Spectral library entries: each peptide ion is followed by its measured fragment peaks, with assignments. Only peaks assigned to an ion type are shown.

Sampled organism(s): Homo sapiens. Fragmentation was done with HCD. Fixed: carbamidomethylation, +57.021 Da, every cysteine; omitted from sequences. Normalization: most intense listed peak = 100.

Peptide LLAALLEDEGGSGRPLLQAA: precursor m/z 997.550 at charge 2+
157.133(6) [internal-LA-CO]  183.149(4) [internal-PL-CO]  185.128(18) [internal-LA]
199.181(48) [a2]  211.144(11) [internal-PL]  227.176(54) [b2]
242.150(13) [internal-LQ]  243.134(5) [internal-LE]  256.166(58) [internal-LAA]
271.140(13) [y3-H2O]  289.150(7) [y3]  298.213(88) [b3]
324.228(18) [internal-PLL]  341.255(32) [a4]  356.219(6) [internal-LLE]
358.161(6) [internal-LED]  369.250(100) [b4]  427.256(6) [internal-ALLE]
452.288(7) [internal-PLLQ]  454.339(23) [a5]  482.334(32) [b5]
498.291(9) [y5-NH3]  595.420(7) [b6]  612.373(14) [y6]
825.494(16) [y8]  912.526(12) [y9]  969.550(19) [y10]
1026.569(62) [y11]  1137.600(9) [y12-H2O]  1155.612(48) [y12]
1270.638(60) [y13]  1381.669(12) [y14-H2O]  1382.721(19) [b14]
1399.680(93) [y14]  1512.765(77) [y15]  1625.848(25) [y16]
1696.884(14) [y17]  1767.924(12) [y18]
Reliability: secure, 99%